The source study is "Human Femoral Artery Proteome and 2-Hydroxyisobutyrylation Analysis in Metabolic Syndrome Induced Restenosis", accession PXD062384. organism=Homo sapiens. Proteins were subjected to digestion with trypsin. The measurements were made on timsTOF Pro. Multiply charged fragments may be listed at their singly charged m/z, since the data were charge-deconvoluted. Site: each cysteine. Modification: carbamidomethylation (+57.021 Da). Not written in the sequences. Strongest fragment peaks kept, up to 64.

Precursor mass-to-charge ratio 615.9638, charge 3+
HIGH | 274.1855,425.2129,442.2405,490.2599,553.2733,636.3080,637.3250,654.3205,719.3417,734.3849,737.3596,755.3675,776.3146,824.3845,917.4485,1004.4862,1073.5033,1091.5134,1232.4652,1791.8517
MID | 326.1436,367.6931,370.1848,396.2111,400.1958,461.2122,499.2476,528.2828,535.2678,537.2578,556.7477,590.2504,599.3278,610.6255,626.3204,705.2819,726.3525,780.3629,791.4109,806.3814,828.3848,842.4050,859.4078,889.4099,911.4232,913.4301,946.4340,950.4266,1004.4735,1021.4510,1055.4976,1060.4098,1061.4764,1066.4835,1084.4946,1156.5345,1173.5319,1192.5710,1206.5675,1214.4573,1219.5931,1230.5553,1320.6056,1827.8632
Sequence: HTSVQTTSSGS(-18.01)GPFTDVR, favoured or HTSVQTTSS(-18.01)GSGPFTDVR, outside chance
The doubt is over which residue is modified.
Precursor neutral mass: 1844.870 Da
Peak assignments under the best match: y(6) at 734.3849, b(5) at 553.2733, y(9) at 917.4485, y(11) at 1091.5134, b(7)-H2O at 737.3596, y(5) at 637.3250, b(6)-H2O at 636.3080, y(4) at 490.2599, b(6) at 654.3205, b(4) at 425.2129, y(11)-H2O at 1073.5033, b(8)-H2O at 824.3845, y(2) at 274.1855, b(7) at 755.3675, y(7)++ at 396.2111, y(10) at 1004.4735, y(7) at 791.4109, b(3) at 326.1436, y(6)++ at 367.6931, b(8) at 842.4050, b(12)++ at 556.7477, b(9)-H2O at 911.4232, b(5)-H2O at 535.2678, y(11)-H2O++ at 537.2578, y(12) at 1192.5710